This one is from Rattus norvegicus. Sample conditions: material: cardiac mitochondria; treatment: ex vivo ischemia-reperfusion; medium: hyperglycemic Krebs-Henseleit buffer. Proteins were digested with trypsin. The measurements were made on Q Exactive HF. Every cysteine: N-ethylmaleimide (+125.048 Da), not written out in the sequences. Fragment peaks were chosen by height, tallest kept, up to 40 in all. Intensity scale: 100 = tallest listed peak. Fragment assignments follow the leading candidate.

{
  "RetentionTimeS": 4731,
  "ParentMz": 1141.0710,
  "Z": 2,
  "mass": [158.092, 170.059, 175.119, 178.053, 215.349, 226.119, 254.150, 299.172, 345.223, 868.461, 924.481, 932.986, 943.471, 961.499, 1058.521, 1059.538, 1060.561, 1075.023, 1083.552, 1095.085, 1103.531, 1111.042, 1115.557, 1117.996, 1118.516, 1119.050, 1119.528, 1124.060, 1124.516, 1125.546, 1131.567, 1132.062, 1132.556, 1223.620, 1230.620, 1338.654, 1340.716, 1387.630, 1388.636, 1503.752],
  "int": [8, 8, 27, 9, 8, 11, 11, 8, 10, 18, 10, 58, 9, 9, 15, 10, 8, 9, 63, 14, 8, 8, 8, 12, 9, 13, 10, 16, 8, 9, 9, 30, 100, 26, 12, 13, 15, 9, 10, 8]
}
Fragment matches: 175.12 (y1 +R), 1060.56 (y9), 1223.62 (y10 +Y), 1338.65 (y11 +D), 868.46 (y14²⁺ +KLR), 932.99 (y15²⁺ +E), 1083.55 (y18²⁺ +VSD), 943.47 (b8), 1058.52 (b9 +D), 158.09 (y1-NH3), 924.48 (y15-NH3²⁺), 1075.02 (y18-NH3²⁺), 1132.06 (prec-H2O²⁺), 1132.56 (prec-NH3²⁺)
Putative peptide: DVSDEKLRDYIWNTLNSGR
Confidence: 90%
PTMs: none
Monoisotopic mass: 2280.1135 Da
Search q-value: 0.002
Residues the ladder does not order: V2-D4, K6-R8, I11-G18